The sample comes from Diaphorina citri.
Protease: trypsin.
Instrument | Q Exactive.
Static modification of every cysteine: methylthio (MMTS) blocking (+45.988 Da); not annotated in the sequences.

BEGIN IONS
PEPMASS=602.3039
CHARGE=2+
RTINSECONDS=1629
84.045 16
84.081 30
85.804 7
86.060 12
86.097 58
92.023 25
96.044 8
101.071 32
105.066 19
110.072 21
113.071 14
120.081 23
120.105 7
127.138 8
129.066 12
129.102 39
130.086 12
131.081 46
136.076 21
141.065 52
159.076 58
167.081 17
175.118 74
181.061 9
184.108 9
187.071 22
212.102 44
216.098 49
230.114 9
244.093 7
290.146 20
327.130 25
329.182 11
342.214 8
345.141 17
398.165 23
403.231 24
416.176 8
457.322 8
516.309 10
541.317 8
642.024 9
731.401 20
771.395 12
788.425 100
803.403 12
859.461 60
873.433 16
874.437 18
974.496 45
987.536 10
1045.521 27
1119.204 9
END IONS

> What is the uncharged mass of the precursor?
Applying (m/z − 1.00728) × 2 yields 1202.593 Da.

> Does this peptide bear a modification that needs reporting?
Modifications to report: none.

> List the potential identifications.
#1 GTADAGQSLLDR (confidence 0.99)

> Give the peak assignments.
ion	m/z
y7	788.425
y1	175.118
y8	859.461
b2	159.076
immonium L/I	86.097
b2-18	141.065
int(QS)	216.098
a2	131.081
y9	974.496
b3-18	212.102
immonium Q	101.071
y10	1045.521
b4-18	327.130
y3	403.231
b5-18	398.165
int(AD)	187.071
y2	290.146
y6	731.401
b4	345.141
immonium Q-17	84.045
y7-17	771.395
int(AG)	129.066
int(QSL)	329.182
y4	516.309
b3	230.114
b5	416.176
int(DAG)	244.093